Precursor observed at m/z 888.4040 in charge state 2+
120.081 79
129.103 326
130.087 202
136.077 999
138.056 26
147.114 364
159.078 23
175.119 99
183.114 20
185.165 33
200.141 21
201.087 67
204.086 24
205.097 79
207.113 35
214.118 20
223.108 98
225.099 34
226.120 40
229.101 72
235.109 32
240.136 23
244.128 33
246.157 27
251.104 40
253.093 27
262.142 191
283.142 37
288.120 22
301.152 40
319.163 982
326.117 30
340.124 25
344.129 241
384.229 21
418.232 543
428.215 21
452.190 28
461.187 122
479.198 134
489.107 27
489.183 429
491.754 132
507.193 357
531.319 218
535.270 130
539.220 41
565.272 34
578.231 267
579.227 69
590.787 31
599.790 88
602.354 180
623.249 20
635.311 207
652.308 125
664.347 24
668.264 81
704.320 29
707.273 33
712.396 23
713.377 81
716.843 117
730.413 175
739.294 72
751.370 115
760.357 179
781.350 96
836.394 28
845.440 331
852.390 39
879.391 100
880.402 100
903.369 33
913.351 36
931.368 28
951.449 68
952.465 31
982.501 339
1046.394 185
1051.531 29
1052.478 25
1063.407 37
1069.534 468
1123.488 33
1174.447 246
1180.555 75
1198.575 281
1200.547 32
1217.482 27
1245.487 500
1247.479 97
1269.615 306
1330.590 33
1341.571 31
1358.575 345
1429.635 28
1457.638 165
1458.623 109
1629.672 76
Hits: {"C[Pyro-carbamidomethyl]ISYAESHDQALVGDK": "medium"}
Measured neutral mass: 1774.793 Da
Peaks accounted for:
- 129.103: y1-H2O
- 130.087: y1-NH3
- 136.077: immonium Y
- 147.114: y1
- 201.087: internal-AE
- 207.113: internal-YA-CO
- 223.108: internal-SY-CO
- 225.099: internal-SH
- 229.101: a2
- 235.109: internal-YA
- 244.128: y2-H2O
- 251.104: internal-SY
- 253.093: internal-HD
- 262.142: y2
- 288.120: internal-AES
- 301.152: y3-H2O
- 319.163: y3
- 326.117: b3-H2O
- 340.124: internal-SHD
- 344.129: b3
- 418.232: y4
- 428.215: internal-DQAL
- 452.190: internal-HDQA
- 479.198: a4
- 489.183: b4-H2O
- 491.754: y9²⁺
- 507.193: b4
- 531.319: y5
- 535.270: y10²⁺
- 578.231: b5
- 590.787: y11-H2O²⁺
- 599.790: y11²⁺
- 602.354: y6
- 623.249: b11²⁺
- 635.311: y12²⁺
- 707.273: b6
- 712.396: y7-H2O
- 716.843: y13²⁺
- 730.413: y7
- 760.357: y14²⁺
- 845.440: y8
- 879.391: precursor-H2O²⁺
- 903.369: a8
- 913.351: b8-H2O
- 931.368: b8
- 982.501: y9
- 1046.394: b9
- 1051.531: y10-H2O
- 1069.534: y10
- 1174.447: b10
- 1180.555: y11-H2O
- 1198.575: y11
- 1245.487: b11
- 1269.615: y12
- 1358.575: b12
- 1457.638: b13

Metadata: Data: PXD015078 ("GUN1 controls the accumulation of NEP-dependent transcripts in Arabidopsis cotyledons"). The sample is from Arabidopsis thaliana. Conditions of this sample: strain: Col-0; genotype: wild type; material: seedlings (cotyledons); treatment: lincomycin; time: 6 days after sowing; extract: soluble protein fraction. Proteins were proteolysed with trypsin. Mass spectrometer used: Q Exactive.